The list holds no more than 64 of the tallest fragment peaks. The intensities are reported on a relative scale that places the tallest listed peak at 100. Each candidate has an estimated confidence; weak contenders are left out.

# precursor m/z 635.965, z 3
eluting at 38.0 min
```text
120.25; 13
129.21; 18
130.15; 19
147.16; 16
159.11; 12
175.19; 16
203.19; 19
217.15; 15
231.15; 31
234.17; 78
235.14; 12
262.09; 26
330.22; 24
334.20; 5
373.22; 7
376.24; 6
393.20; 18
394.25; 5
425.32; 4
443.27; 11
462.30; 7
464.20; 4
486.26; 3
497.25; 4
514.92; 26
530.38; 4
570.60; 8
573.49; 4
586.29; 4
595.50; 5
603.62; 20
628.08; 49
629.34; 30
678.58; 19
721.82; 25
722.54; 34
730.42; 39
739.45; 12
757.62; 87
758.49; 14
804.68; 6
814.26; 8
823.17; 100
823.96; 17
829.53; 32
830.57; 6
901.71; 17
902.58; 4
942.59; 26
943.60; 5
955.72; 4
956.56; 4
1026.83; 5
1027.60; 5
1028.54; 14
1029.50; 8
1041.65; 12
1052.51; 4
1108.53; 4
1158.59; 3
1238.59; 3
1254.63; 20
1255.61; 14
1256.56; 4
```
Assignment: NFMASTPEPRPSEWEK
Conf.: almost certain, 99%
Mods: none
Calculated mass: 1904.8727 Da
Explained intensity: 54%
Cleavages seen: 8 of 15
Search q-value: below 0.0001
Species: Mus musculus
Neutral mass: 1904.873 Da
Order not fixed by the main ion series: N1-F2, P7-E8, P9-E13, W14-E15
Explained peaks:
```text
120.25; 13 imm F
129.21; 18 y1-H2O
130.15; 19 y1-NH3
147.16; 16 y1
159.11; 12 imm W
175.19; 16 ?
203.19; 19 ?
217.15; 15 ?
231.15; 31 ?
234.17; 78 a2
235.14; 12 ?
262.09; 26 b2
330.22; 24 ?
334.20; 5 ?
373.22; 7 ?
376.24; 6 b3-NH3
393.20; 18 b3
394.25; 5 b3 iso1
425.32; 4 ?
443.27; 11 ?
462.30; 7 y3
464.20; 4 b4
486.26; 3 ?
497.25; 4 ?
514.92; 26 y8^2+
530.38; 4 ?
570.60; 8 ?
573.49; 4 ?
586.29; 4 ?
595.50; 5 ?
603.62; 20 ?
628.08; 49 y10^2+
629.34; 30 ?
678.58; 19 y11^2+
721.82; 25 y12^2+
722.54; 34 ?
730.42; 39 ?
739.45; 12 ?
757.62; 87 y13^2+
758.49; 14 ?
804.68; 6 ?
814.26; 8 ?
823.17; 100 y14^2+
823.96; 17 ?
829.53; 32 ?
830.57; 6 ?
901.71; 17 ?
902.58; 4 ?
942.59; 26 ?
943.60; 5 ?
955.72; 4 ?
956.56; 4 ?
1026.83; 5 ?
1027.60; 5 ?
1028.54; 14 y8
1029.50; 8 y8 iso1
1041.65; 12 ?
1052.51; 4 ?
1108.53; 4 ?
1158.59; 3 ?
1238.59; 3 ?
1254.63; 20 y10
1255.61; 14 y10 iso1
1256.56; 4 ?
```

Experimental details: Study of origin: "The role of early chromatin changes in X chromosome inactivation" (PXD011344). The sample was prepared from Mus musculus. Nuclear extracts, anti-FLAG M2 magnetic bead IP, on-bead trypsin/LysC digestion, C18 StageTip desalting; nano-LC on 50 cm C18 column, 100 min gradient, Orbitrap Fusion with HCD fragmentation and ion trap MS2; label-free quantification. The sample: strain: TX1072 female embryonic stem cell line or derived clone; material: embryonic stem cell nuclear extract; extract: anti-FLAG immunoprecipitation, on-bead digest. Enzyme used for proteolysis: trypsin. For these measurements the instrument was Orbitrap Fusion and fragmentation was done by HCD. Low-resolution MS/MS; allow 0.5 m/z on fragment masses.